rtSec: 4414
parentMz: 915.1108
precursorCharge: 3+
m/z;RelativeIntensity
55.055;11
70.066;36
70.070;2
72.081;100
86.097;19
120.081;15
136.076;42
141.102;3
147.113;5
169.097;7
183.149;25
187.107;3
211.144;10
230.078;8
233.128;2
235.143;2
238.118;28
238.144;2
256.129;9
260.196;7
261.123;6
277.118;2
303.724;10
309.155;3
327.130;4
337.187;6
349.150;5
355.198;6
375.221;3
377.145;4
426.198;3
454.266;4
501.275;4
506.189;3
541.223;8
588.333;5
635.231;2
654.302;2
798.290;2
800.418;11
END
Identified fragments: [(147.113, "y1+"), (260.196, "y2+"), (375.221, "y3+"), (588.333, "y5+"), (800.418, "y7+"), (230.078, "b3+"), (377.145, "b4+"), (506.189, "b5+"), (635.231, "b6+"), (798.290, "b7+"), (349.150, "a4+"), (141.102, "int. AP-CO"), (169.097, "int. AP"), (183.149, "int. PI-CO"), (187.107, "int. SV"), (211.144, "int. PI"), (233.128, "int. YP-CO"), (238.118, "int. PAS-H2O"), (256.129, "int. PAS"), (261.123, "int. YP"), (277.118, "int. FE"), (327.130, "int. PDN"), (355.198, "int. PASV"), (426.198, "int. PDNV"), (454.266, "int. PASVV"), (541.223, "int. PDNVD"), (70.066, "immonium P"), (72.081, "immonium V"), (86.097, "immonium L/I"), (120.081, "immonium F"), (136.076, "immonium Y")]
Plausible peptides:
1. DGGFEEYFTAPASVVYPIPDNVDLK (90%)
Modified residues: none | Calculated mass: 2742.3065 Da | Matched intensity: 90% | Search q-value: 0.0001 | From protein: Threonine dehydrogenase or Mannitol dehydrogenase (Mdh) (FTRO_0013510, A0A3F3GZ18) | Organism: Fructobacillus tropaeoli | Precursor neutral mass: 2742.311 Da | Stretches of unproven order: D1-G3, F8-I18, P19-D20, N21-V22

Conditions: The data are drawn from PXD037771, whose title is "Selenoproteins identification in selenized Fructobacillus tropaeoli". Taxonomy: Fructobacillus tropaeoli. The study examines how the lactic acid bacterium Fructobacillus tropaeoli CRL 2034 makes selenoproteins. Cells were grown with 0 or 5 ppm selenium, and their cell-free extracts were separated by size-exclusion chromatography with selenium detection by ICP-MS. The main selenium peak was then digested and analysed by shotgun proteomics. The sample: strain: CRL 2034; material: cell-free extract; medium: MRSf; time: 24 h growth; extract: size-exclusion chromatography selenium peak fraction, trypsin digest. Digestion protease: trypsin. The fragmentation method was HCD, and the measurements were made on Q Exactive HF.